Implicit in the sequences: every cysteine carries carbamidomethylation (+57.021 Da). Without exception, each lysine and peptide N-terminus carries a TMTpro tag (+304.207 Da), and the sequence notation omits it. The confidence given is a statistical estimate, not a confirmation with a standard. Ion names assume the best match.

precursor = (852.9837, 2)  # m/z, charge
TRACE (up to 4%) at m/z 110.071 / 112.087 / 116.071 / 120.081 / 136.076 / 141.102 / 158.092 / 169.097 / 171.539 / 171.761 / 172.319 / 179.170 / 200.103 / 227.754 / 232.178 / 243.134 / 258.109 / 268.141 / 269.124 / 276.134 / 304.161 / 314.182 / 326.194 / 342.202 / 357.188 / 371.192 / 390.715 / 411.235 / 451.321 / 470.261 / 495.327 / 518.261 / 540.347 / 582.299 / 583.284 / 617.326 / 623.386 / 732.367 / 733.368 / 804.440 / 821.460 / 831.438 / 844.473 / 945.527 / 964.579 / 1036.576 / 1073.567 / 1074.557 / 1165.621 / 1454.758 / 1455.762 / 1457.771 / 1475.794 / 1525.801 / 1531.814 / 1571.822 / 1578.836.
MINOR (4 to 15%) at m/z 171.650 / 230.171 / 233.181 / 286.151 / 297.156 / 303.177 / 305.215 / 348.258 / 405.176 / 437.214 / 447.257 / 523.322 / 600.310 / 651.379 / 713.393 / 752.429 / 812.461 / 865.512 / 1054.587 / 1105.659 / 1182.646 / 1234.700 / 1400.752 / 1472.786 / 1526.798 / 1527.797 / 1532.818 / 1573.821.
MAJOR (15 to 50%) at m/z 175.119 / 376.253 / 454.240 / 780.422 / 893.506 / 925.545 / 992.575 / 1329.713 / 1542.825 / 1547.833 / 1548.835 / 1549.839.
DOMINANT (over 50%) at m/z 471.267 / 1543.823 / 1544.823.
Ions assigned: 175.119 = y(1); 303.177 = y(2); 471.267 = y(4); 600.310 = y(5); 713.393 = y(6); 812.461 = y(7); 925.545 = y(8); 1054.587 = y(9); 1182.646 = y(10); 1329.713 = y(11); 376.253 = b(1); 523.322 = b(2); 651.379 = b(3); 780.422 = b(4); 893.506 = b(5); 992.575 = b(6); 1105.659 = b(7); 1234.700 = b(8); 158.092 = y(1)-NH3; 286.151 = y(2)-NH3; 357.188 = y(3)-NH3; 454.240 = y(4)-NH3; 582.299 = y(5)-H2O; 583.284 = y(5)-NH3; 1036.576 = y(9)-H2O; 1165.621 = y(10)-NH3; 348.258 = a(1); 495.327 = a(2); 623.386 = a(3); 752.429 = a(4); 865.512 = a(5); 964.579 = a(6); 844.473 = p-NH3 2+; 141.102 = internal PA-CO; 169.097 = internal PA; 200.103 = internal AQ; 243.134 = internal EL; 258.109 = internal QE; 276.134 = internal FQ; 297.156 = internal PAQ; 342.202 = internal ELV; 371.192 = internal QEL; 405.176 = internal FQE; 470.261 = internal QELV; 518.261 = internal FQEL; 112.087 = R-NH3 immonium; 120.081 = F immonium; 305.215 = cleaved tag
Hits:
1. AFQELVLEPAQR - confident
Modified residues: only the fixed ones
Elemental formula: C71[13C]7H126N18[15N]2O22
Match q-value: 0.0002
Protein: Neurobeachin-like protein 2 (NBEAL2, Q6ZNJ1)
Protein positions: 1765-1776
Observed mass: 1703.953 Da
Order not shown by the fragments: P9-A10

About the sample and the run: Material from Homo sapiens was analysed. Recorded for this sample: material: cells. Digestion was done with trypsin. Precursor fragmentation: HCD.